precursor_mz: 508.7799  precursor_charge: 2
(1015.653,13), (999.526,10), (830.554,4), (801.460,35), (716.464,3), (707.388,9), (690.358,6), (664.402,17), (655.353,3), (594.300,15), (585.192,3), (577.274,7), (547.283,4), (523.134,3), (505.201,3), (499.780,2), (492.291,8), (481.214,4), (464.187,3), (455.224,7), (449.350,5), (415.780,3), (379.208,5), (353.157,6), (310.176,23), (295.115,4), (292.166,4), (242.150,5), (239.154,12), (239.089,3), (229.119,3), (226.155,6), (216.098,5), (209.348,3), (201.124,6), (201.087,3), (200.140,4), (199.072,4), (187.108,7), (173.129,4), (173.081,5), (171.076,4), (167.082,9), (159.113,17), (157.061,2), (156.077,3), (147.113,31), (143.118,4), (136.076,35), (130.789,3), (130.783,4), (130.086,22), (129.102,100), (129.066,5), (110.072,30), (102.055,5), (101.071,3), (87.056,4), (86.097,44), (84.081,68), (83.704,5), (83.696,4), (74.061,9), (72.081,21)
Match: TNHGALIYK
Match probability: 0.99
Elemental formula: C46H73N13O13; Calculated monoisotopic mass: 1015.5451 Da; Precursor error: +0.2 ppm; Matched intensity: 71%; Backbone bonds with an ion: 6 of 8; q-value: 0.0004; From protein: E3 ubiquitin-protein ligase TRIM22 (TRIM22, Q8IYM9); Observed mass: 1015.545 Da; Residues the ladder does not order: T1-N2, G4-A5
Explained peaks:
129.102: y1-H2O
84.081: imm K-NH3
86.097: imm L/I
801.460: y7
136.076: imm Y
147.113: y1
110.072: imm H
310.176: y2
130.086: y1-NH3
664.402: y6
594.300: b6
74.061: a1
707.388: b7
577.274: b6-NH3
690.358: b7-NH3
353.157: b3
379.208: internal-HGAL
216.098: b2
129.066: internal-GA
242.150: internal-GAL
481.214: b5
87.056: imm N
292.166: y2-H2O
199.072: b2-NH3
464.187: b5-NH3
101.071: internal-GA-CO
499.780: precursor-H2O 2+

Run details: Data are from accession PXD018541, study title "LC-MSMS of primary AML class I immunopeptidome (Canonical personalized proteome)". The specimen is from Homo sapiens. The study sought tumor-specific antigens for an anti-leukemia vaccine by deep profiling of MHC class I-presented peptides from primary acute myeloid leukemia samples of 19 patients. Immunopeptidomes were searched against personalized canonical proteomes derived from each patient's RNA sequencing. One patient sample was expanded as a xenograft tumor in immunodeficient mice. Sample details: material: leukemic blasts; clinical group: acute myeloid leukemia; extract: MHC class I peptides. Protease: none. Measurements were performed with Q Exactive HF as the instrument.